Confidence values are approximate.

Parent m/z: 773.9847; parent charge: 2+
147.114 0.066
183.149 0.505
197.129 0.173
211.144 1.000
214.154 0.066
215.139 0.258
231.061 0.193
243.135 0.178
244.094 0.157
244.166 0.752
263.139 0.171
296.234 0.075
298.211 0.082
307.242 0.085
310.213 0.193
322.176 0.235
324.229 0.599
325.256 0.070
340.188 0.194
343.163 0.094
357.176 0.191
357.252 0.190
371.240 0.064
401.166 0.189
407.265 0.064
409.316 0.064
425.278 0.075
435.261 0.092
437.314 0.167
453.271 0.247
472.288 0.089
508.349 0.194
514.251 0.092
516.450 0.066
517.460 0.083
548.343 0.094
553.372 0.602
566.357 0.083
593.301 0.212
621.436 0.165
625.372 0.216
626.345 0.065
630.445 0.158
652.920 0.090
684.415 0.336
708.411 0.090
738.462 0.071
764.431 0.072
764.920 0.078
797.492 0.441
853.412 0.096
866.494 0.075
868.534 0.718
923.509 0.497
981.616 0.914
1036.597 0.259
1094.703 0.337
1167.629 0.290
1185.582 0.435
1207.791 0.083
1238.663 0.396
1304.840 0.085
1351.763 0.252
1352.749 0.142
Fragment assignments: 147.114 is y(1), 244.166 is y(2), 357.252 is y(3), 553.372 is y(5), 684.415 is y(6), 797.492 is y(7), 868.534 is y(8), 981.616 is y(9), 1094.703 is y(10), 1207.791 is y(11), 1304.840 is y(12), 652.920 is y(12)^2+, 243.135 is b(2), 340.188 is b(3), 453.271 is b(4), 566.357 is b(5), 322.176 is b(3)-18, 435.261 is b(4)-18, 548.343 is b(5)-18, 215.139 is a(2), 425.278 is a(4), 183.149 is internal LP-28, 197.129 is internal PV, 211.144 is internal LP, 298.211 is internal ILA, 310.213 is internal PVL, 324.229 is internal LPL, 407.265 is internal PVLP, 437.314 is internal LPLI, 508.349 is internal PLILA, 621.436 is internal PLILAI
Suggested sequence: ELPLILAIMPVLPK (firm)
Modifications: none
Elemental formula: C75H131N15O17S
Monoisotopic mass: 1545.9568 Da
Intensity explained: 64%
Bond coverage: 11 of 13
Looks chimeric with: NDLGLVDQIIAMLGASHVTPVR (3+), giving 343.163 is b(3), 371.240 is y(3), 472.288 is y(4), 923.509 is y(9), 1036.597 is y(10), 1167.629 is y(11), 1238.663 is y(12), 1351.763 is y(13)

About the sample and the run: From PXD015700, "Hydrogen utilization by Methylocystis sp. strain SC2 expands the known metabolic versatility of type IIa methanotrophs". The sample analysed here came from Methylocystis hydrogenophila. Sample details: strain: SC2; material: cells. Proteins were digested with trypsin. The instrument in this experiment was Q Exactive.